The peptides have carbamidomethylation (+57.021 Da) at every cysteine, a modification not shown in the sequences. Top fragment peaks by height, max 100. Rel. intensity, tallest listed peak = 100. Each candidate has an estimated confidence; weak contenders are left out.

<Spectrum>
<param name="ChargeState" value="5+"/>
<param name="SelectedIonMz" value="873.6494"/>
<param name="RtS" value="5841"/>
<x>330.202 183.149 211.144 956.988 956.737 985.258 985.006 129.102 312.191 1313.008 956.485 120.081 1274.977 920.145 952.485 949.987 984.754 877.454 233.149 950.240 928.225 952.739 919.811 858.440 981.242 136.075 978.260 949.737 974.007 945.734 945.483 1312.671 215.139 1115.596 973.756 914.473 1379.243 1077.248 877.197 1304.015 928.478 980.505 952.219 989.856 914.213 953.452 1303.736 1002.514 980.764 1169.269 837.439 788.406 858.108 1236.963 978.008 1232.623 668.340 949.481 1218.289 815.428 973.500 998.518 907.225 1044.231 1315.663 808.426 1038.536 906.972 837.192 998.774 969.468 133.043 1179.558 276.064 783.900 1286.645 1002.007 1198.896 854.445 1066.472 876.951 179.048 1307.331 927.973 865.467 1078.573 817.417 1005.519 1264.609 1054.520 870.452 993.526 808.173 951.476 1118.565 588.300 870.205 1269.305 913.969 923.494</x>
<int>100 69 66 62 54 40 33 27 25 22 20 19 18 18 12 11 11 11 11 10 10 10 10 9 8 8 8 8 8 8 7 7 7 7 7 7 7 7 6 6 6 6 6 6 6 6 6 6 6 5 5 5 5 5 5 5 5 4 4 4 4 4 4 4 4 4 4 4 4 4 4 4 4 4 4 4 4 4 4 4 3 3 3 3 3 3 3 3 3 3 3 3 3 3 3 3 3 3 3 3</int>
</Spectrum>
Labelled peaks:
- 120.08: Imm-F
- 133.04: Imm-C(cam)
- 136.08: Imm-Y
- 215.14: y2-H2O
- 233.15: y2
- 312.19: y3-H2O
- 330.20: y3
- 668.34: b17(3+)
- 858.11: b22(3+)
- 858.44: b22(3+) iso1
- 919.81: b24(3+)
- 920.15: b24(3+) iso1
- 952.49: y17-H2O(2+)
- 953.45: b8-H2O
- 989.86: b26(3+)
- 1002.01: b17(2+)
- 1002.51: y9-H2O
- 1044.23: b27(3+)
- 1077.25: b28(3+)
- 1115.60: b29(3+)
- 1118.57: b9
- 1236.96: b32(3+)
- 1274.98: b33(3+)
- 1286.65: b22(2+)
- 1312.67: b34(3+)
- 1313.01: b34(3+) iso1
- 1379.24: b24(2+)
Likeliest peptide: KTLEQQENFAEVARSRDVEVLEGKPIYVDCFGNLVPLT, probability 90%
Chemical formula: C193H307N51O62S | Precursor error: -1.2 ppm | Backbone bonds with an ion: 13 of 37 | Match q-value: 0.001 | Source protein: Ankyrin-2 (ANK2, Q01484) | Position in protein: 1356-1393

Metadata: The sample originates from Homo sapiens. Protease for the digest: Lys-N. For these measurements the instrument was Orbitrap Eclipse and fragmentation was done by HCD.